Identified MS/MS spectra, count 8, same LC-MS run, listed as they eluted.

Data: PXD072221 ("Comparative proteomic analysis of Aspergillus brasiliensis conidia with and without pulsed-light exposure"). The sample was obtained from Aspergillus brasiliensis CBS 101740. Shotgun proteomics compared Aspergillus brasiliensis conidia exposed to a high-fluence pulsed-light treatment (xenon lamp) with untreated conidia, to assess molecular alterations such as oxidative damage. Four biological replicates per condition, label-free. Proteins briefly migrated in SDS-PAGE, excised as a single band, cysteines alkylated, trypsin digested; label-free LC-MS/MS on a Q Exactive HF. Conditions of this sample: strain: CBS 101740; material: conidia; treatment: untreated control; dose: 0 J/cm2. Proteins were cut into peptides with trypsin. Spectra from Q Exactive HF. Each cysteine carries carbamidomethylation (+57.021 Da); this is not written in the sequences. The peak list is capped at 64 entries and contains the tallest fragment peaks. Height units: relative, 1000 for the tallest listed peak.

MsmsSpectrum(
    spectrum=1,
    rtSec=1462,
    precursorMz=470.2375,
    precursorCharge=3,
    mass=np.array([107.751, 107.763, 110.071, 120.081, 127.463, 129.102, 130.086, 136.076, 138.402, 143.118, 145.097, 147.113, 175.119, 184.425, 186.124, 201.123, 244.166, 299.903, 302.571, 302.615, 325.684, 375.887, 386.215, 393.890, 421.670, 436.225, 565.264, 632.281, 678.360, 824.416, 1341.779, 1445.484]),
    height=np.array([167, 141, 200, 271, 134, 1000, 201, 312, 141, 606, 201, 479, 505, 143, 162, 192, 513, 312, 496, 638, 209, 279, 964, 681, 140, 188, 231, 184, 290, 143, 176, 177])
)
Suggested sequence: LEHGQLVMDPNR, probability 90%
Monoisotopic mass: 1407.6929 Da
Bond coverage: 4 of 11
Protein: UTP--glucose-1-phosphate uridylyltransferase (ASPBRDRAFT_59659, A0A1L9U4G0)
Annotation: {"y1": 175.119, "y3": 386.215, "y5": 632.281, "b6": 678.360, "imm. H": 110.071}

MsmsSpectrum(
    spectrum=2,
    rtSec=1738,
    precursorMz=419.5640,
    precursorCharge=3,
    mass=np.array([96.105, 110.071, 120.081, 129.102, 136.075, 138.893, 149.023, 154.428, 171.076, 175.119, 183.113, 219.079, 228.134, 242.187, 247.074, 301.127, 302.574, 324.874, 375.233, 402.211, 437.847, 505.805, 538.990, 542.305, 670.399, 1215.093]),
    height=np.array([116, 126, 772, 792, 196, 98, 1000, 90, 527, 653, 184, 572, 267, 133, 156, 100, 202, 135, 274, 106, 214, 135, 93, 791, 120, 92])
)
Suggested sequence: DMAGVLKPQAAR, probability 90%
Monoisotopic mass: 1255.6707 Da
Bond coverage: 4 of 11
Protein: Pyruvate carboxylase (ASPBRDRAFT_127560, A0A1L9UI34)
Annotation: {"y1": 175.119, "y5": 542.305, "y6": 670.399, "y10++": 505.805, "b2": 247.074, "a2": 219.079, "int AGV": 228.134}

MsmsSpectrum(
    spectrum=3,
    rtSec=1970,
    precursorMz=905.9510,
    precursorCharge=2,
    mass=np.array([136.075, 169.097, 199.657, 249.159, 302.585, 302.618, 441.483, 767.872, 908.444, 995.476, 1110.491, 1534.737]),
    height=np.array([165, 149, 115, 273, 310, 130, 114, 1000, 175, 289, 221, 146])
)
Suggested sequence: LYPAGAKDSPIEYSGSR, probability 90%
Monoisotopic mass: 1809.8897 Da
Bond coverage: 4 of 16
Protein: Protein disulfide-isomerase (ASPBRDRAFT_191653, A0A1L9UUR7)
Annotation: {"y8": 908.444, "y9": 995.476, "y10": 1110.491, "y15": 1534.737, "y15++": 767.872, "a2": 249.159, "int PA": 169.097, "imm. Y": 136.075}

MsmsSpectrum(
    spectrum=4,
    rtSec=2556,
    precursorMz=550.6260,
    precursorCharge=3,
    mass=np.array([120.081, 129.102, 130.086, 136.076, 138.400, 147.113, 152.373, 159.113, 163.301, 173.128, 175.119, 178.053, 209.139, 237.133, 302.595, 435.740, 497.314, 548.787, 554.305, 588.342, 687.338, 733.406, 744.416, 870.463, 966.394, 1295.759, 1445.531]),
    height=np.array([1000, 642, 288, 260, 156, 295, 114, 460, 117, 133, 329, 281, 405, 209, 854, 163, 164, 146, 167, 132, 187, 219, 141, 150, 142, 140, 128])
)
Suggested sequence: HVFGIPEHADSLSLK, probability 90%
Monoisotopic mass: 1648.8573 Da
Bond coverage: 5 of 14
Protein: alpha-glucosidase (ASPBRDRAFT_130580, A0A1L9UCF5)
Annotation: {"y1": 147.113, "y7": 733.406, "y8": 870.463, "y8++": 435.740, "y10++": 548.787, "b2": 237.133, "b5": 554.305, "y1-H2O": 129.102, "y1-NH3": 130.086, "a2": 209.139, "imm. F": 120.081}

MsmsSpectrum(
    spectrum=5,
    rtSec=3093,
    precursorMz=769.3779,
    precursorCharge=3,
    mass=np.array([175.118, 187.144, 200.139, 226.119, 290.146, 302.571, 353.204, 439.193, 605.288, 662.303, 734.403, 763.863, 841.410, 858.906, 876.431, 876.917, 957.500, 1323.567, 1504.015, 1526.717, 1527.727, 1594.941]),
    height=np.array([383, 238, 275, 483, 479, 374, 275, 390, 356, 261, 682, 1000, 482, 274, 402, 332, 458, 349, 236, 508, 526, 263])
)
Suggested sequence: QVGNGVPQPTNEMIHVSIDDR, probability 90%
Monoisotopic mass: 2305.1121 Da
Bond coverage: 6 of 20
Protein: T6SS Phospholipase effector Tle1-like catalytic domain-containing protein (ASPBRDRAFT_167625, A0A1L9V2E8)
Annotation: {"y1": 175.118, "y2": 290.146, "y5": 605.288, "y7": 841.410, "y13": 1526.717, "y13++": 763.863, "y15++": 876.431, "b5-NH3": 439.193, "a2": 200.139, "int PQ": 226.119, "y13 isotope": 1527.727}

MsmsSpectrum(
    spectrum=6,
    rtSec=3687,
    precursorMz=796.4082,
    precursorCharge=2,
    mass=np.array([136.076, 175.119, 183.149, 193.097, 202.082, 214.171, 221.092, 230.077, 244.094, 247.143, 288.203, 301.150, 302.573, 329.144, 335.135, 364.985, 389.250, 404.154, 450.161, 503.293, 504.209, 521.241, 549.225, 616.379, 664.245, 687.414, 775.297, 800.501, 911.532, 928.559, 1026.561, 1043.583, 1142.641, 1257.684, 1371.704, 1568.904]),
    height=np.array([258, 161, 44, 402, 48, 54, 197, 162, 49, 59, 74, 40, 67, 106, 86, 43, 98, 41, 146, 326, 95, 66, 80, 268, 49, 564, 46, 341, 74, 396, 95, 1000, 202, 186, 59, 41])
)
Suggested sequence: GYNDVDQLAINTIR, probability 99%
Monoisotopic mass: 1590.8002 Da
Bond coverage: 12 of 13
Protein: Transketolase (ASPBRDRAFT_194499, A0A1L9UPI5)
Annotation: {"y1": 175.119, "y2": 288.203, "y3": 389.250, "y4": 503.293, "y5": 616.379, "y6": 687.414, "y7": 800.501, "y8": 928.559, "y9": 1043.583, "y10": 1142.641, "y11": 1257.684, "b2": 221.092, "b3": 335.135, "b4": 450.161, "b5": 549.225, "y8-NH3": 911.532, "y9-NH3": 1026.561, "a2": 193.097, "int ND-CO": 202.082, "int ND": 230.077, "int DQ": 244.094, "int NDV": 329.144, "imm. Y": 136.076}

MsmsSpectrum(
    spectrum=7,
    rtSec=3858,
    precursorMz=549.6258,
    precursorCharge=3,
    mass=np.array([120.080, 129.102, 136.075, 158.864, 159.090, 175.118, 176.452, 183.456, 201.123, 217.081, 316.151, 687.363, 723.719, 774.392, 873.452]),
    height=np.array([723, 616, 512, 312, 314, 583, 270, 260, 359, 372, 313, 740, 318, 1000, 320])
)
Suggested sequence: SEVFPTIVSPSDQLK, probability 90%
Monoisotopic mass: 1645.8563 Da
Bond coverage: 4 of 14
Protein: Uncharacterized protein (ASPBRDRAFT_193969, A0A1L9UUE7)
Annotation: {"y6": 687.363, "y8": 873.452, "b2": 217.081, "b3": 316.151, "b7": 774.392, "y1-H2O": 129.102, "imm. F": 120.080}

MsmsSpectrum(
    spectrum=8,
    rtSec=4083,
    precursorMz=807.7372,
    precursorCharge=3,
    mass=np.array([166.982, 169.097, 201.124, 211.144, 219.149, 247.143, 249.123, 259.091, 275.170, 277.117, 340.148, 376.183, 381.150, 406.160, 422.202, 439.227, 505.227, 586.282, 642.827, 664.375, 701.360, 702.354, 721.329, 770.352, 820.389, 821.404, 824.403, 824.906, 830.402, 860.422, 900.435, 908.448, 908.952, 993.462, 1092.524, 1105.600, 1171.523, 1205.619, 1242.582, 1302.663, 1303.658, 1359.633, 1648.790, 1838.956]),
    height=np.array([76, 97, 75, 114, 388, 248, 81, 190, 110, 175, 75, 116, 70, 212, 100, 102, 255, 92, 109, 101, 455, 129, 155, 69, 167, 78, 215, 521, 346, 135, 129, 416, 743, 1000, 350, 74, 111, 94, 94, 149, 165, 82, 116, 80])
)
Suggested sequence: YGKDWAVAGNGPLVYEYVTYR, probability 90%
Monoisotopic mass: 2420.1801 Da
Bond coverage: 9 of 20
Protein: Pyruvate dehydrogenase E1 component subunit alpha (ASPBRDRAFT_54744, A0A1L9UMV6)
Annotation: {"y3": 439.227, "y5": 701.360, "y6": 830.402, "y7": 993.462, "y8": 1092.524, "y9": 1205.619, "y10": 1302.663, "b6": 721.329, "b7": 820.389, "y3-NH3": 422.202, "y10-H2O++": 642.827, "y10 isotope": 1303.658}